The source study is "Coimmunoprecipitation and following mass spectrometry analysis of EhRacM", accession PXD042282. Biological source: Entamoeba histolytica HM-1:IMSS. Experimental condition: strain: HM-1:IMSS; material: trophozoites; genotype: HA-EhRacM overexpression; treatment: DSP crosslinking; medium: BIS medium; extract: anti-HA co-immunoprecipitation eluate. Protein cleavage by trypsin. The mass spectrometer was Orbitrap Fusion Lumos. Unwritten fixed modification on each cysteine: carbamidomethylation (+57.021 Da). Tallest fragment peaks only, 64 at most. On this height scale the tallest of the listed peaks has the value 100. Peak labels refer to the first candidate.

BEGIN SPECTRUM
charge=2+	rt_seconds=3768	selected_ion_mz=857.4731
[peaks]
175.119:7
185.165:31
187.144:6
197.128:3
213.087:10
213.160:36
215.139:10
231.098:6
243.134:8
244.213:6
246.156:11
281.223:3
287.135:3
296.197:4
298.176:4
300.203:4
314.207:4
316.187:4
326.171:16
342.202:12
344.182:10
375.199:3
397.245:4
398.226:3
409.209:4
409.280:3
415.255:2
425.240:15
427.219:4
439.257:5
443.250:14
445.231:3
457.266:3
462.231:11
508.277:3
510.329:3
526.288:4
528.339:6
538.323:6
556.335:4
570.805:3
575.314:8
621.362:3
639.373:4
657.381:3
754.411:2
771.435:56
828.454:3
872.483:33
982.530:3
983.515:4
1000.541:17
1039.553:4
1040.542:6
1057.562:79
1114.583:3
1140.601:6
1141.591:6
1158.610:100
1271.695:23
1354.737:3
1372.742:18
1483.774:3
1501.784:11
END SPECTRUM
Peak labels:
| m/z | ion |
|---|---|
| 175.119 | y1 |
| 185.165 | a2 |
| 187.144 | int(TL-CO) |
| 197.128 | int(PV) |
| 213.087 | int(ET-H2O) |
| 213.160 | b2 |
| 215.139 | int(TL) |
| 231.098 | int(ET) |
| 243.134 | int(LE) |
| 246.156 | y2 |
| 287.135 | int(TGQ) |
| 298.176 | int(TPV) |
| 314.207 | a3 |
| 316.187 | int(TLT) |
| 326.171 | int(LET-H2O) |
| 342.202 | b3 |
| 344.182 | int(LET) |
| 375.199 | y3 |
| 397.245 | int(PVLS) |
| 415.255 | a4 |
| 425.240 | b4-H2O |
| 443.250 | b4 |
| 445.231 | int(ETLT) |
| 457.266 | int(LETL) |
| 462.231 | y4 |
| 526.288 | int(PVLSE) |
| 528.339 | a5 |
| 538.323 | b5-H2O |
| 556.335 | b5 |
| 570.805 | y11-H2O++ |
| 575.314 | y5 |
| 639.373 | b6-H2O |
| 657.381 | b6 |
| 754.411 | y7-NH3 |
| 771.435 | y7 |
| 872.483 | y8 |
| 982.530 | y9-H2O |
| 983.515 | y9-NH3 |
| 1000.541 | y9 |
| 1039.553 | y10-H2O |
| 1057.562 | y10 |
| 1140.601 | y11-H2O |
| 1141.591 | y11-NH3 |
| 1158.610 | y11 |
| 1271.695 | y12 |
| 1354.737 | y13-H2O |
| 1372.742 | y13 |
| 1483.774 | y14-H2O |
| 1501.784 | y14 |
Best hit: VLETLTGQTPVLSEAR, very strong
Modifications: none | Theoretical neutral mass: 1712.9309 Da | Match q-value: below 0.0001 | Residues the ladder does not order: V1-L2, P10-V11